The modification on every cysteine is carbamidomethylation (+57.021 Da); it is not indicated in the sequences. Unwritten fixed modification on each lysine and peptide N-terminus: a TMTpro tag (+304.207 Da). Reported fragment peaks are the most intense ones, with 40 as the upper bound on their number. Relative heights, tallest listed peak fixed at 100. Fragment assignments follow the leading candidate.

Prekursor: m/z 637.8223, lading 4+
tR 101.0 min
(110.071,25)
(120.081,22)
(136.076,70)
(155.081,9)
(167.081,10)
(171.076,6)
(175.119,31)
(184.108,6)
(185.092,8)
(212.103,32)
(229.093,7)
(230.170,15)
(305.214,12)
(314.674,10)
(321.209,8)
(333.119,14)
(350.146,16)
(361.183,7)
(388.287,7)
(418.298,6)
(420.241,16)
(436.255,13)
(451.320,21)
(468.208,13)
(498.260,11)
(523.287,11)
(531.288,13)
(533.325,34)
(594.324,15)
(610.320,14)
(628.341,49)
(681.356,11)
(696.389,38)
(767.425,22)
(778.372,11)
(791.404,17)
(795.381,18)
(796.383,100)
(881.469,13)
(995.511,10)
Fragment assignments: y1 = 175.119, y3 = 361.183, y5 = 531.288, y6 = 628.341, y6(2+) = 314.674, y7 = 791.404, b1 = 420.241, b2 = 533.325, b3 = 696.389, b4 = 767.425, b5 = 881.469, b6 = 995.511, internal PG = 155.081, internal NN = 229.093, imm. Y = 136.076, tag ion = 305.214
Best match: DLYANNVLSGGTTM[Oxidation]YPGIADR
Reliability: 99%
Modifications: oxidation on M14 | Formula: C104[13C]7H175N27[15N]2O37S | Monoisotopic mass: 2547.2600 Da | Precursor error: +0.0 ppm | Bond coverage: 11 of 20 | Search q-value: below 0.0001 | Residues whose order the peaks leave open: V7-M14, G17-I18, A19-D20

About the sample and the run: Taxonomy: Homo sapiens. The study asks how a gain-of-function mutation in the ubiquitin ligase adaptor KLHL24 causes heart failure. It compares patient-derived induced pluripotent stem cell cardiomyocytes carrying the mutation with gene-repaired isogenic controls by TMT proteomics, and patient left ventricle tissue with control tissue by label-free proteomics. Protease for the digest: trypsin. Instrument: Orbitrap Exploris 480; fragmentation: HCD.